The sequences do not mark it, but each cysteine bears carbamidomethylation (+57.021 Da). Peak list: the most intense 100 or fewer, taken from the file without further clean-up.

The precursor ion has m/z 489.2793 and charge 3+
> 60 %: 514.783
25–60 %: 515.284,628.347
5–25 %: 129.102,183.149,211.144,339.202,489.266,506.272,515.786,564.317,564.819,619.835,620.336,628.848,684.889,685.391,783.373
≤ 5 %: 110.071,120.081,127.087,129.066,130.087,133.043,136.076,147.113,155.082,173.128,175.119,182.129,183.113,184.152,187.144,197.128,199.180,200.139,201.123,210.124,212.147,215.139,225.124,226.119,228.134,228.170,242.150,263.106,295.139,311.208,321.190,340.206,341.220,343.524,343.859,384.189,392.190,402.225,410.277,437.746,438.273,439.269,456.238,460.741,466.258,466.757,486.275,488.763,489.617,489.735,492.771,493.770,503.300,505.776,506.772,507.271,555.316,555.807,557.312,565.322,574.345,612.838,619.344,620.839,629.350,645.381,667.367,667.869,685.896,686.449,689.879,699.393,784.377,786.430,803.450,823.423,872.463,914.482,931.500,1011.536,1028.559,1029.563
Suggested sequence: PLQVPGASAAAARTR (99%)
Elemental formula: C62H108N22O19
Calculated mass: 1464.8161 Da
Matched intensity: 84%
Assignments: y(1) (175.119), y(4) (503.300), y(5) (574.345), y(6) (645.381), y(8) (803.450), y(8)++ (402.225), y(9)++ (437.746), y(10) (931.500), y(10)++ (466.258), y(11) (1028.559), y(11)++ (514.783), y(12)++ (564.317), y(13)++ (628.347), y(14)++ (684.889), b(2) (211.144), b(3) (339.202), b(4) (438.273), y(4)-NH3 (486.275), y(5)-NH3 (557.312), y(7)-NH3 (699.393), y(10)-NH3 (914.482), y(11)-NH3 (1011.536), y(11)-H2O++ (505.776), y(11)-NH3++ (506.272), y(12)-H2O++ (555.316), y(12)-NH3++ (555.807), y(13)-H2O++ (619.344), y(13)-NH3++ (619.835), b(3)-H2O (321.190), a(2) (183.149), a(3) (311.208), a(4) (410.277), internal PG-CO (127.087), internal GA (129.066), internal PG (155.082), internal VP (197.128), internal QV-CO (200.139), internal PGA (226.119), internal QV (228.134), internal LQ (242.150), internal LQV (341.220), internal PGASA (384.189), a(2) isotope (184.152), b(2) isotope (212.147), b(3) isotope (340.206), y(10)++ isotope (466.757), y(11)-NH3++ isotope (506.772), y(11)-NH3++ 2nd isotope (507.271), y(11)++ isotope (515.284), y(11)++ 2nd isotope (515.786), y(12)++ isotope (564.819), y(12)++ 2nd isotope (565.322), y(13)-NH3++ isotope (620.336), y(13)-NH3++ 2nd isotope (620.839), y(13)++ isotope (628.848), y(13)++ 2nd isotope (629.350), y(14)++ isotope (685.391), y(14)++ 2nd isotope (685.896), y(11) isotope (1029.563)

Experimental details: Recorded for this sample: run type: standard. Precursors were fragmented using HCD. Material: synthetic peptides.